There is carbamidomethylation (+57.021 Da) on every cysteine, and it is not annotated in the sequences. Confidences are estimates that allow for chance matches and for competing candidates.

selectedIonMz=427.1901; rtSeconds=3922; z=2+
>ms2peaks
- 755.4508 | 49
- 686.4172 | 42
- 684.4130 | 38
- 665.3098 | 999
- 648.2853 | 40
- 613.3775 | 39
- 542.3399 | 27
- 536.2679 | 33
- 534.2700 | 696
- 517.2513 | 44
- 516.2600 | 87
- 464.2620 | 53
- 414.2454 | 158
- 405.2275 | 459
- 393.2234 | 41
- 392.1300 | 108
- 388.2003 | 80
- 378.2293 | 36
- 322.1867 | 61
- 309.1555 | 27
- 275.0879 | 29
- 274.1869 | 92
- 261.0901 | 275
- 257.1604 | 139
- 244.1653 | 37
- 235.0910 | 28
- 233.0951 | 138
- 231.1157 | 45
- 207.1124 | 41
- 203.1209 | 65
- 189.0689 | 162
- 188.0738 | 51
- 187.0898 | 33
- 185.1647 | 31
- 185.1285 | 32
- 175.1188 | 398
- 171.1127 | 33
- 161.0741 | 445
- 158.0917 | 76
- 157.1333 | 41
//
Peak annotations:
- y1, 175.1188
- y2, 274.1869
- y3, 405.2275
- y4, 534.2700
- y5, 665.3098
- b2, 189.0689
- y1-NH3, 158.0917
- y2-NH3, 257.1604
- y3-NH3, 388.2003
- y4-H2O, 516.2600
- y5-NH3, 648.2853
- a2, 161.0741
- MV-CO internal, 203.1209
- MV internal, 231.1157
- ME-CO internal, 233.0951
- ME internal, 261.0901
- MME internal, 392.1300
Hits:
  GMMEMVR 0.99
Chemical formula: C33H60N10O10S3; Monoisotopic mass: 852.3656 Da; Mass error: +0.1 ppm; Share of listed intensity explained: 81%; Bonds covered: 5 of 6; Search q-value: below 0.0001; Protein match: Lipid A biosynthesis lauroyl acyltransferase, putative (SPO2310, Q5LR22); Location: 185-191; Protein's organism: Ruegeria pomeroyi; Residues whose order the peaks leave open: G1-M2
Another precursor seems to contribute: AIHAAAQALVAAAKPAAR/4 at m/z 426.00, with b2 185.1285, b3 322.1867, b4 393.2234, y4 414.2454, b5 464.2620, y5 542.3399, y6 613.3775, y7 684.4130, y8 755.4508

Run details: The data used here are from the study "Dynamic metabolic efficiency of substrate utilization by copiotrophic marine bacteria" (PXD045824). The study's record names Alteromonas macleodii and Ruegeria pomeroyi DSS-3. Sample conditions: strain: DSS-3; material: cells; medium: acetate. Proteolysis: trypsin. The instrument in this experiment was Orbitrap Fusion.